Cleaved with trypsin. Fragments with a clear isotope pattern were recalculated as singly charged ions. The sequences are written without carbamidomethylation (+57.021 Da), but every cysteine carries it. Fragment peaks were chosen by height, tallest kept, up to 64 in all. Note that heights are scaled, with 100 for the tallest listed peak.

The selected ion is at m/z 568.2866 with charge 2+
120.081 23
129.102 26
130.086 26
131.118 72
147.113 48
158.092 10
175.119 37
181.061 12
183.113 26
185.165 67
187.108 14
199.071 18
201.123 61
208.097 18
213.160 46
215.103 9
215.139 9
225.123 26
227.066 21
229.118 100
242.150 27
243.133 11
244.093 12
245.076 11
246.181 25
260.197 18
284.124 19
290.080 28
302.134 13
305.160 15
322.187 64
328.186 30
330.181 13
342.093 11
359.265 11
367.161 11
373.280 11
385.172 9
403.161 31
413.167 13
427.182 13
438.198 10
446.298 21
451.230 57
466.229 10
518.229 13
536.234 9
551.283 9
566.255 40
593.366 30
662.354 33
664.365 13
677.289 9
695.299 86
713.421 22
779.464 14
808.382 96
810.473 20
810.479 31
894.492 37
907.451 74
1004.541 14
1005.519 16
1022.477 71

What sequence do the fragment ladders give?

Neutral mass 1134.559 Da (precursor m/z 568.2866, 2+).

y series read C-terminus first; origin at water plus a proton (19.018):
y1 175.119: +156.101 = R
y2 322.187: +147.068 = F
y3 451.230: +129.043 = E
y4 566.255: +115.025 = D
y5 695.299: +129.044 = E
y6 808.382: +113.083 = L/I
y7 907.451: +99.069 = V
y8 1022.477: +115.026 = D
Remaining mass between the last y ion and MH+: 113.09 = L/I

Starting from a proton (1.007), the b series reads from the N-terminus:
b2 229.118: +228.111 = a gap that could be D + L/I, or E + V, or M + P
b3 328.186: +99.068 = V

With a calculated mass of 1134.556 Da, IDVLEDEFR is the matched peptide. Caveat: nothing in these steps tells L from I.

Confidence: 99%
Fragment assignments: 120.081 [F immonium]; 158.092 [y1-NH3]; 175.119 [y1]; 185.165 [VL-CO internal]; 187.108 [DV-CO internal]; 201.123 [a2]; 213.160 [VL internal]; 215.103 [DV internal]; 215.139 [LE-CO internal]; 225.123 [LE-H2O internal]; 227.066 [ED-H2O internal]; 229.118 [b2]; 243.133 [LE internal]; 245.076 [ED internal]; 305.160 [y2-NH3]; 322.187 [y2]; 328.186 [b3]; 451.230 [y3]; 566.255 [y4]; 677.289 [y5-H2O]; 695.299 [y5]; 808.382 [y6]; 907.451 [y7]; 1022.477 [y8]